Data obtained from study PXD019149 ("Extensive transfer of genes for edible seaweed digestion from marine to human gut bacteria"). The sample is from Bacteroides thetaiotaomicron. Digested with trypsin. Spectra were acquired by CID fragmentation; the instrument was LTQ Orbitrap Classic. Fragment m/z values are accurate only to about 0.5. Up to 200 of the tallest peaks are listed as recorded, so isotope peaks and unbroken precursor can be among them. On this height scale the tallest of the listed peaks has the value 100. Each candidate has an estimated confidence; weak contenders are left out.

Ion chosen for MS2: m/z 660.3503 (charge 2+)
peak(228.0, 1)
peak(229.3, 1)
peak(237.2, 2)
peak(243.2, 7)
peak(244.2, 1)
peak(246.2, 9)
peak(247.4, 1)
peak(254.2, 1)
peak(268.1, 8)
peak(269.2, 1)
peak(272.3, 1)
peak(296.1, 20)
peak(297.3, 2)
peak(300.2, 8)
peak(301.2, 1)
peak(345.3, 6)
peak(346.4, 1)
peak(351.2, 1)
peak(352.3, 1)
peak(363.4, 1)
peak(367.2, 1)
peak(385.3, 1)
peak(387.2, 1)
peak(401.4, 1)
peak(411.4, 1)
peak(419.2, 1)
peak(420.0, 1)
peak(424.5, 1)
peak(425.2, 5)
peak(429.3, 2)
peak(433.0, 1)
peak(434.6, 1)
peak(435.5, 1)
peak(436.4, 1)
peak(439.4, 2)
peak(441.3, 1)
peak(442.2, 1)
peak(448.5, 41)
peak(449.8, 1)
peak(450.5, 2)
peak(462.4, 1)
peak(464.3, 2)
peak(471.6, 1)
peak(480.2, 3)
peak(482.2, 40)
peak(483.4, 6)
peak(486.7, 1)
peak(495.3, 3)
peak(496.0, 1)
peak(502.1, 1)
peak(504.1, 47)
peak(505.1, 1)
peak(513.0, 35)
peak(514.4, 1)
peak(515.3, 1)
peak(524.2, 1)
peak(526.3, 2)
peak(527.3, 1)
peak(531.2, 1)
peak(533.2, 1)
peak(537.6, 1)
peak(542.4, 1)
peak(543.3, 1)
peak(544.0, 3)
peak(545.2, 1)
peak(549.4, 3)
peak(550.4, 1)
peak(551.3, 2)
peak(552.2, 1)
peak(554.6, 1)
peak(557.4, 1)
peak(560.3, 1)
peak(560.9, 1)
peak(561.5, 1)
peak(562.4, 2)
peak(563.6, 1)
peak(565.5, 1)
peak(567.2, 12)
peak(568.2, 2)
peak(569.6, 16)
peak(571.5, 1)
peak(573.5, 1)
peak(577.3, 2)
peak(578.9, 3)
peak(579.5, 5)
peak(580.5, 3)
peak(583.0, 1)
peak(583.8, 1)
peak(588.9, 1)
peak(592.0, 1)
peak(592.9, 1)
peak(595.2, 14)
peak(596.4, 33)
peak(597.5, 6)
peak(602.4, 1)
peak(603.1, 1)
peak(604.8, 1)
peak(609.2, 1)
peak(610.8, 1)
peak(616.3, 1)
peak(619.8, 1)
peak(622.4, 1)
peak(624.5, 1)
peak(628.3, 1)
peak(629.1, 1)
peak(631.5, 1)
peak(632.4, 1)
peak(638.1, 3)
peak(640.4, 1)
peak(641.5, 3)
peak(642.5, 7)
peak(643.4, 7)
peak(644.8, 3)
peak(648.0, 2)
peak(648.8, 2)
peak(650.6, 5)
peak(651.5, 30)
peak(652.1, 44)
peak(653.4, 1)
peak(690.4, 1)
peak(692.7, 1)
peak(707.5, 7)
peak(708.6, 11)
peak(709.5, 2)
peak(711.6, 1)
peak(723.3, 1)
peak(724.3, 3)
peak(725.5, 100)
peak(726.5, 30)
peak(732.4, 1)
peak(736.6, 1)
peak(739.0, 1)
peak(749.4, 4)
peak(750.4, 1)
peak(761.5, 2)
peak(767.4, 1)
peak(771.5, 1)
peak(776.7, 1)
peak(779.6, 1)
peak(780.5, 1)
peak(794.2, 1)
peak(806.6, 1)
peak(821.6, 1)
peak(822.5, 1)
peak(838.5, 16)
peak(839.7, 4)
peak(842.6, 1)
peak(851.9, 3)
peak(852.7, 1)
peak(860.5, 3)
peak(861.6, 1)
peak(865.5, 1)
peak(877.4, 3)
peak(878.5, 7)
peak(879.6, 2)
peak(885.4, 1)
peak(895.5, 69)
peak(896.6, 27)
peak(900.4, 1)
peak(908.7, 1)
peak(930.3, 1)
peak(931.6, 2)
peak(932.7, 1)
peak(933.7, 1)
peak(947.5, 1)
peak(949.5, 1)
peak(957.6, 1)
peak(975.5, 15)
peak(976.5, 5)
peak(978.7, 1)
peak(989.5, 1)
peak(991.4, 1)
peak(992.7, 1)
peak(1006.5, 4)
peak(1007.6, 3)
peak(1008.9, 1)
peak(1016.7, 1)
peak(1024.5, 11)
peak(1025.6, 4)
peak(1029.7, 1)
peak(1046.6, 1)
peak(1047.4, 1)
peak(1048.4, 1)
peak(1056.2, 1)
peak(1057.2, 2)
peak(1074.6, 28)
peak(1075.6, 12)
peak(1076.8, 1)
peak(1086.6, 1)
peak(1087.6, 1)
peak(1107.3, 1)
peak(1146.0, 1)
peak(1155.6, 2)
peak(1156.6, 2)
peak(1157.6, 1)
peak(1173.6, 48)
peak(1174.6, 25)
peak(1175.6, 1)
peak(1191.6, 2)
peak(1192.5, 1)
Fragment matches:
- 246.2: y2
- 345.3: y3
- 596.4: y5
- 725.5: y6
- 838.5: y7
- 895.5: y8
- 448.5: y8(2+)
- 1024.5: y9
- 513.0: y9(2+)
- 569.6: y10(2+)
- 296.1: b3
- 425.2: b4
- 595.2: b6
- 724.3: b7
- 975.5: b9
- 1074.6: b10
- 1173.6: b11
- 707.5: y6-18
- 877.4: y8-18
- 878.5: y8-17
- 1006.5: y9-18
- 577.3: b6-18
- 1156.6: b11-17
- 268.1: a3
- 482.2: b5 or y4
- 651.5: prec-18(2+)
- 597.5: y5+i
- 726.5: y6+i
- 839.7: y7+i
- 879.6: y8-17+i
- 896.6: y8+i
- 976.5: b9+i
- 1007.6: y9-18+i
- 1025.6: y9+i
- 1075.6: b10+i
- 1157.6: b11-17+i
- 1174.6: b11+i
Best match: [Gln->pyro-Glu]-QAIEGIENHVVK
Estimated confidence: firm
Modified residues: cyclisation to pyroglutamate on the N-terminus; Molecular formula: C58H94N16O19